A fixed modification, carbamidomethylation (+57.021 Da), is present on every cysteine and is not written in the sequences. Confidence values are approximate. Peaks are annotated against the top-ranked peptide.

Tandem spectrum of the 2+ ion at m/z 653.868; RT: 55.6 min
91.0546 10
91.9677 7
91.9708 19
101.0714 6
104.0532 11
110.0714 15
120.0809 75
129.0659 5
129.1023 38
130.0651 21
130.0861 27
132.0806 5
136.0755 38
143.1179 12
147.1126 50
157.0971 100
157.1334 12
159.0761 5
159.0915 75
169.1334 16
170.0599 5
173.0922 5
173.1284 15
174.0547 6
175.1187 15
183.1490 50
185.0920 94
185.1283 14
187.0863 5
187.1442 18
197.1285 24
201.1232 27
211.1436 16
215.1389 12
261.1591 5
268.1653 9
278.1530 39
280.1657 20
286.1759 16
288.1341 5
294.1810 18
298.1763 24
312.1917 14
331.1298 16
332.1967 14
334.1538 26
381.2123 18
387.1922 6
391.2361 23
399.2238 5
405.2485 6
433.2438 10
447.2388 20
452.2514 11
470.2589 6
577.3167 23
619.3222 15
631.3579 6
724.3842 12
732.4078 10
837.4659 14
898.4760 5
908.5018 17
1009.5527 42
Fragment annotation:
* 147.1126 = y1
* 278.1530 = y2
* 391.2361 = y3
* 577.3167 = y4
* 724.3842 = y5
* 837.4659 = y6
* 908.5018 = y7
* 1009.5527 = y8
* 185.0920 = b2
* 298.1763 = b3
* 399.2238 = b4
* 470.2589 = b5
* 129.1023 = y1-H2O
* 130.0861 = y1-NH3
* 280.1657 = b3-H2O
* 381.2123 = b4-H2O
* 452.2514 = b5-H2O
* 898.4760 = b8-H2O
* 157.0971 = a2
* 157.1334 = int(AL-CO)
* 173.0922 = int(TA)
* 183.1490 = int(PI-CO)
* 185.1283 = int(AL)
* 187.1442 = int(IT-CO)
* 197.1285 = int(IT-H2O)
* 211.1436 = int(PI)
* 215.1389 = int(IT)
* 261.1591 = int(LF)
* 268.1653 = int(ITA-H2O)
* 286.1759 = int(ITA)
* 294.1810 = int(PIT-H2O)
* 312.1917 = int(PIT)
* 332.1967 = int(ALF)
* 334.1538 = int(FW)
* 433.2438 = int(TALF)
* 447.2388 = int(LFW)
* 104.0532 = imm(M)
* 120.0809 = imm(F)
* 159.0915 = imm(W)
Interpretation: SPITALFWIMK - 99%
Calculated mass: 1305.7155 Da | Cleavages seen: 9 of 10 | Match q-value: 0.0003

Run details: Protease for the digest: trypsin. Instrument: Q Exactive (fragmentation by HCD).